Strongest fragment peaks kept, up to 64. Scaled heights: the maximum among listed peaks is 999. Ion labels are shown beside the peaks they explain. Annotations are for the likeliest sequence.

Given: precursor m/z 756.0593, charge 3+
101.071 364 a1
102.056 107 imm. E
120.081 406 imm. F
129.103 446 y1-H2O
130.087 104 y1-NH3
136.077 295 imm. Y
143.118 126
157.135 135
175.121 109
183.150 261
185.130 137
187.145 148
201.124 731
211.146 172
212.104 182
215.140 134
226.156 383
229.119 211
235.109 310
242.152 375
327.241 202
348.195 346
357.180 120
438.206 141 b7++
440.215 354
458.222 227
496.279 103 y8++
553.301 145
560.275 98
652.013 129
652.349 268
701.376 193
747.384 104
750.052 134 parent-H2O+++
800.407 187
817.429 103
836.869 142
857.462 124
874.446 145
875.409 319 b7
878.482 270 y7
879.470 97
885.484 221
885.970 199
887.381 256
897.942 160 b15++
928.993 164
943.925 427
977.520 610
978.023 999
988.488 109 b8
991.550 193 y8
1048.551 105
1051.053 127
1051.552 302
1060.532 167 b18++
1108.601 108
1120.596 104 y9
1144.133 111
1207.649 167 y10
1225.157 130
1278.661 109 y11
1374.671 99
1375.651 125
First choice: QRNFAEEIASELSYRPVEK
Match probability: 90%
Molecular formula: C99H156N28O33
Monoisotopic mass: 2265.1390 Da
Precursor mass error: +7.5 ppm
Backbone bonds with an ion: 8 of 18
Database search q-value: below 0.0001
Source protein: Uncharacterized protein (DEACI_2578, A0A8S0WPN9)
Order not fixed by the main ion series: Q1-E7, S13-R15, P16-E18

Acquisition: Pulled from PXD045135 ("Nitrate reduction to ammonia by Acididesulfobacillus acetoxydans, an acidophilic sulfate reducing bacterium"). Sampled organism(s): Acididesulfobacillus acetoxydans. Sample details: strain: DSM 29876; material: cells; medium: anoxic basal medium with glycerol and yeast extract; time: mid-exponential phase; treatment: nitrate as electron acceptor (20 mM nitrate). Proteolysis was carried out with trypsin. The instrument in this experiment was Orbitrap Exploris 480; ions were fragmented by HCD.